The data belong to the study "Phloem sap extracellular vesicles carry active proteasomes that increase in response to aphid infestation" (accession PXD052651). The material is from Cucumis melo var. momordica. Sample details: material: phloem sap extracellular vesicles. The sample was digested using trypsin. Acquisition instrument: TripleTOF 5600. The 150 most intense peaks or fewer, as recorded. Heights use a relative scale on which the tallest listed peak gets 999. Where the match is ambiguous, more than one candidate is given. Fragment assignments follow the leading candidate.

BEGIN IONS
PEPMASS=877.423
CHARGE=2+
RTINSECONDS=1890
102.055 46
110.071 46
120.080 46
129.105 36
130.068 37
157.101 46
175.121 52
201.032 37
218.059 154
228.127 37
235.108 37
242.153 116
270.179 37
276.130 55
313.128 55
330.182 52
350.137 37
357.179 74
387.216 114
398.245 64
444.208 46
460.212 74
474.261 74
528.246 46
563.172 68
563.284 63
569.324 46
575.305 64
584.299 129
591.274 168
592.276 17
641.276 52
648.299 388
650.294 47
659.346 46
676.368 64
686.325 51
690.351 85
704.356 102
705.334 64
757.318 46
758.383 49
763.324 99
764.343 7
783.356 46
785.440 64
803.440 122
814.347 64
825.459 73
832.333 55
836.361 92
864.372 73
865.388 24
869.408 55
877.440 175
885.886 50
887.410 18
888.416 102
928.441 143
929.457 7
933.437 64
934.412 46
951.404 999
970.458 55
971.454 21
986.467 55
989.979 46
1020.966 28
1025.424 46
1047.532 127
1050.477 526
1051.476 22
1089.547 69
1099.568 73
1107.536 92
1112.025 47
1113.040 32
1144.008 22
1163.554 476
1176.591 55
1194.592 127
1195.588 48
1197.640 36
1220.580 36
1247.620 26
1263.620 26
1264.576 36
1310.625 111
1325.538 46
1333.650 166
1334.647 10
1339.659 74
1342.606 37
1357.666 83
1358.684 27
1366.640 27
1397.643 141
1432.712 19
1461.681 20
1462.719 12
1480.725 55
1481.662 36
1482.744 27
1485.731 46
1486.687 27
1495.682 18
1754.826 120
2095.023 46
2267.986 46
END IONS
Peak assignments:
y5 648.299
y6 +D 763.324
y7 +T 864.372
y8 +S 951.404
y9 +V 1050.477
y10 +L 1163.554
y11 +F 1310.625
y12 +S 1397.643
b3 +LGA 242.153
b4 +D 357.179
b5 +S 444.208
b6 +F 591.274
b7 +L 704.356
y5-CH4SO 584.299
y8-CH4SO 887.410
y12-CH4SO 1333.650
y14-H2O++ 783.356
a6 563.284
a7 676.368
int. SF 235.108
Imm-E 102.055
Imm-F 120.080
b6 iso1 592.276
y9 iso1 1051.476
y12-CH4SO iso1 1334.647
Hits: {"LGADSFLVSTDPEQM[+15.9949]K": "99%"}
Formula: C75H120N18O28S
Cleavages seen: 9 of 15
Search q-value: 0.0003
Measured neutral mass: 1752.831 Da
Order not fixed by the main ion series: L1-A3, P12-K16